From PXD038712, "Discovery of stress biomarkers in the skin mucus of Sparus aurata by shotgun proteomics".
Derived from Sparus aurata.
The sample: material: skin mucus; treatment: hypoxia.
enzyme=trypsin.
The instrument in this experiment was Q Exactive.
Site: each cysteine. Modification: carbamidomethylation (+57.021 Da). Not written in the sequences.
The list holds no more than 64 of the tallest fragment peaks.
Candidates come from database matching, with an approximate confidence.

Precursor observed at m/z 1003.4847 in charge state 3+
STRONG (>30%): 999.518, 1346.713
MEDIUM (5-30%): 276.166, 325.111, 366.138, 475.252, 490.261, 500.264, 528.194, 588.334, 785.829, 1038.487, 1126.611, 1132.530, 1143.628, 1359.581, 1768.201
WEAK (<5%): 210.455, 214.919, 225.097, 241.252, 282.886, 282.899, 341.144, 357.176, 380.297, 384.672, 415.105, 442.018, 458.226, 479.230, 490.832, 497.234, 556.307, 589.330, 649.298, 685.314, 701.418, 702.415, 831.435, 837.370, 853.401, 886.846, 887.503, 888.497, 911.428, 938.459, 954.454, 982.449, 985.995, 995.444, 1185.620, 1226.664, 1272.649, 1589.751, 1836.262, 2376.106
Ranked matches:
1. TSPAPSGSPAGQPSPSQTTSSVPANQVQSQK (prob. 90%)
PTMs: none; Elemental formula: C124H202N38O49; Error: -5.3 ppm; Explained intensity: 27%; Protein's organism: Sparus aurata; Residues whose order the peaks leave open: T1-A4, P5-S8, P9-A10, G11-Q12, P13-T19, S21-V22, P23-A24, N25-Q26, Q28-K31
Interpreted peaks:
999.52 → y9
1038.49 → b12
500.26 → y9^2
490.26 → y4
853.40 → b10
685.31 → b8
1272.65 → y12
589.33 → y5
497.23 → int PSPSQ
1185.62 → y11
357.18 → b4
831.44 → y7
986.00 → y19^2